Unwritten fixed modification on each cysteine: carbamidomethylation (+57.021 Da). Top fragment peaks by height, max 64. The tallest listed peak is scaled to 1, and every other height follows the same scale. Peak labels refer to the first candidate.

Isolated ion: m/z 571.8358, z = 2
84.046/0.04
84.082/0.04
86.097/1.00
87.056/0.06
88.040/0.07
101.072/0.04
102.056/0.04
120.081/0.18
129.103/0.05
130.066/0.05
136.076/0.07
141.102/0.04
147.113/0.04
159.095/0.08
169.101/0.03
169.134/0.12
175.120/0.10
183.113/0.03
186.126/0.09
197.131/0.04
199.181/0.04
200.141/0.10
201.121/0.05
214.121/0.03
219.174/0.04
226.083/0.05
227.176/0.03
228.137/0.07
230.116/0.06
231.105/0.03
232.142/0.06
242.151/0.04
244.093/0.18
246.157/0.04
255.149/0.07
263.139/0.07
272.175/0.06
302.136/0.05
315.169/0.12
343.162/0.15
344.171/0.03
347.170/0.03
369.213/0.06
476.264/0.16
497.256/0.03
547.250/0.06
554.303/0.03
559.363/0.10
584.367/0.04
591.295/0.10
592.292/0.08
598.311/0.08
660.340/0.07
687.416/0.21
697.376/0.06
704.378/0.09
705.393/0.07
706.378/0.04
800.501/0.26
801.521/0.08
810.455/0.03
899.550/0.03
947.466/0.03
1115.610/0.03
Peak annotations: y1 = 175.120 | y2 = 246.157 | y5 = 559.363 | y6 = 687.416 | y7 = 800.501 | b2 = 244.093 | b3 = 343.162 | b2-H2O = 226.083 | a1 = 102.056 | a3 = 315.169 | int(LL-CO) = 199.181 | int(NV) = 214.121 | int(LL) = 227.176 | int(IQ) = 242.151 | Q-NH3 immonium = 84.046 | L/I immonium = 86.097 | N immonium = 87.056 | Q immonium = 101.072
Possible peptides:
1) (+27.99)-TNVIQSLLAR	fairly high
Mods: formylation on the N-terminus
Elemental formula: C49H87N15O16
Calculated mass: 1141.6455 Da
Explained intensity: 47%
Backbone bonds with an ion: 6 of 9
Protein match: Phosphatidylinositol-3-phosphatase SAC1 (SACM1L, Q9NTJ5)
Taxon: Homo sapiens
Neutral mass: 1141.657 Da
Order taken from the database: T1-N2, S6-L8

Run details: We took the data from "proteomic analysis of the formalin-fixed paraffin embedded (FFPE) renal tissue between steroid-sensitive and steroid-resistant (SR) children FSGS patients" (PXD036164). This one is from Homo sapiens. Recorded for this sample: material: kidney biopsy, formalin-fixed paraffin-embedded; clinical group: focal segmental glomerulosclerosis (children). Digestion was done with trypsin. The measurements used Q Exactive HF as the mass spectrometer and HCD for fragmentation.